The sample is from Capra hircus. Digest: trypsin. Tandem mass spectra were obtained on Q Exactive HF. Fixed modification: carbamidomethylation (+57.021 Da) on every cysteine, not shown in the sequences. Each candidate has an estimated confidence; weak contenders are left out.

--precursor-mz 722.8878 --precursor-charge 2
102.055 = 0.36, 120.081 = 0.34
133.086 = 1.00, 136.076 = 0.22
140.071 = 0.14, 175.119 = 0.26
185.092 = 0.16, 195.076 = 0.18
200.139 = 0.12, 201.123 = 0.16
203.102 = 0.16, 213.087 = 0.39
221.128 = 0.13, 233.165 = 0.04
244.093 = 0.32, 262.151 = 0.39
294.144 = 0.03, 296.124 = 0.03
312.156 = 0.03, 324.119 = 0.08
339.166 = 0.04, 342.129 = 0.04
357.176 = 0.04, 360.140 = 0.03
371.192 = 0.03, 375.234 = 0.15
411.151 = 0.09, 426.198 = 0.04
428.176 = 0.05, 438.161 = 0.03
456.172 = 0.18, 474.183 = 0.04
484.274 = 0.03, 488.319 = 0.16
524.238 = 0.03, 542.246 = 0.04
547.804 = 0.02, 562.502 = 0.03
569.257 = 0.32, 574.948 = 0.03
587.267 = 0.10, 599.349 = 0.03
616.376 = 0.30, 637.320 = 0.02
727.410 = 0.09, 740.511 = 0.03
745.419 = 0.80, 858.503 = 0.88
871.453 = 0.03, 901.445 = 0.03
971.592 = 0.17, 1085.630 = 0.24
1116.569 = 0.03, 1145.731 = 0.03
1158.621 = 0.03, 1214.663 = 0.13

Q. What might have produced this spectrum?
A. Q(+0.98)TENLLEQLISR
Probability correct: 0.99

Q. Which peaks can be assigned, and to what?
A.
a1+ 102.055
y1+ 175.119
internal IS 201.123
a2+ 203.102
b2-H2O+ 213.087
internal EN 244.093
y2+ 262.151
internal ENL-H2O 339.166
b3-H2O+ 342.129
internal ENL 357.176
b3+ 360.140
internal LEQ 371.192
y3+ 375.234
b4-H2O+ 456.172
b4+ 474.183
internal LLEQ 484.274
y4+ 488.319
b5-H2O+ 569.257
b5+ 587.267
y5-NH3+ 599.349
y5+ 616.376
y6-H2O+ 727.410
y6+ 745.419
y7+ 858.503
y8+ 971.592
y9+ 1085.630
y10+ 1214.663

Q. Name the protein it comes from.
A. BPI fold containing family A member 2 (BPIFA2, A0A452ELD7), residues 73 to 84.